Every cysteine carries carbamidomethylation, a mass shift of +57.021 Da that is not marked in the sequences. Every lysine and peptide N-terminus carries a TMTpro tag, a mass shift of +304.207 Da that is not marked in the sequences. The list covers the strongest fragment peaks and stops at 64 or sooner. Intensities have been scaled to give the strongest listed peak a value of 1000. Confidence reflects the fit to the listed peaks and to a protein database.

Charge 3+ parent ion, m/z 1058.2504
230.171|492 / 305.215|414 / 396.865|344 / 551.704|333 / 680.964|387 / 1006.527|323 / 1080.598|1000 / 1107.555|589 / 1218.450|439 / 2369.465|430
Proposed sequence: EAQSSQATPLQTNKPGSSEATK
Reliability: tentative, 60%
Precursor neutral mass: 3171.729 Da
Peak identities:
230.171|492 (?) / 305.215|414 (tag ion) / 396.865|344 (?) / 551.704|333 (?) / 680.964|387 (?) / 1006.527|323 (b7+) / 1080.598|1000 (y8+) / 1107.555|589 (b8+) / 1218.450|439 (?) / 2369.465|430 (?)

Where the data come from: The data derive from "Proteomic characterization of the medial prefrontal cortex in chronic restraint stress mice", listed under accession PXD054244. Sample origin: Mus musculus. Sample details: material: medial prefrontal cortex. Proteolysis was carried out with trypsin. The data come from Orbitrap Fusion Lumos.